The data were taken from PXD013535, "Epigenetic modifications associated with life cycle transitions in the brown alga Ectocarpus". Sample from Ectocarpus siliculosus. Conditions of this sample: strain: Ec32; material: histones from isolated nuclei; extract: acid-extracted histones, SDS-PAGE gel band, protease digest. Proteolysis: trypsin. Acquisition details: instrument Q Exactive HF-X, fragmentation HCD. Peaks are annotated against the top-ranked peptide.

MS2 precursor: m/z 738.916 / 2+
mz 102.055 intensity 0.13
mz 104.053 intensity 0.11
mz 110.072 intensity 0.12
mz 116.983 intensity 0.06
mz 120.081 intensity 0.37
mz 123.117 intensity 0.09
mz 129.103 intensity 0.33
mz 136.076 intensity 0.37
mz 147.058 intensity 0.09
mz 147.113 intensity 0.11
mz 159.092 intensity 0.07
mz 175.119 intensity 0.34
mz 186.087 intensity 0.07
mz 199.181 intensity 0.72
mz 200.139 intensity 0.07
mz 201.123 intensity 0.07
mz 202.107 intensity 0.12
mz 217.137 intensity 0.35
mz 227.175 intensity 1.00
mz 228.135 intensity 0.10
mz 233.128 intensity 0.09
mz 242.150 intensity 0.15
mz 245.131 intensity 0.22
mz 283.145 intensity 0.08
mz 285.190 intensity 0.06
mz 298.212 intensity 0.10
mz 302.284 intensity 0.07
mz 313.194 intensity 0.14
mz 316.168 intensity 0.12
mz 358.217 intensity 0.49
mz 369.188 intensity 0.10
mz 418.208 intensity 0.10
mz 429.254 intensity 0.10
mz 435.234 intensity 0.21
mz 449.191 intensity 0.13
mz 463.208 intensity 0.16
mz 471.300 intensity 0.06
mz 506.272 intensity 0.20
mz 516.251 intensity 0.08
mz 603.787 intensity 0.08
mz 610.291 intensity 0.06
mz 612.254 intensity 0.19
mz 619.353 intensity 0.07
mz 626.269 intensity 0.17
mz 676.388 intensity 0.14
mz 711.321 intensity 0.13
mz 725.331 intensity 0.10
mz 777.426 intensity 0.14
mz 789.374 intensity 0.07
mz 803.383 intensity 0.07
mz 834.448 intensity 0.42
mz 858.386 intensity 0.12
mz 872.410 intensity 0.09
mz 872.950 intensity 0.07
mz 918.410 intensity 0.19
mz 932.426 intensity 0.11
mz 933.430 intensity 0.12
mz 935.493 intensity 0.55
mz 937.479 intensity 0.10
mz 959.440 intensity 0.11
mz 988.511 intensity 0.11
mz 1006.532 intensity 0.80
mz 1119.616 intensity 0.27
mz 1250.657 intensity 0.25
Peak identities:
b2 227.175
y10 1006.532
a2 199.181
y9 935.493
b3 358.217
y8 834.448
immonium Y 136.076
int(IM-CO) 217.137
y1 175.119
y11 1119.616
y12 1250.657
int(IM) 245.131
y3 435.234
y4 506.272
int(GIA) 242.150
y7 777.426
int(MIA) 316.168
immonium M 104.053
int(IMIA) 429.254
y3-NH3 418.208
y5 619.353
b4 471.300
Leading candidate: LIMIATGTGIAPYR [99%]
Calculated mass: 1475.8170 Da
Intensity explained: 59%
Bonds covered: 10 of 13
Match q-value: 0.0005
Cleavage: one end was not made by the enzyme
Residues the ladder does not order: T8-G9, P12-Y13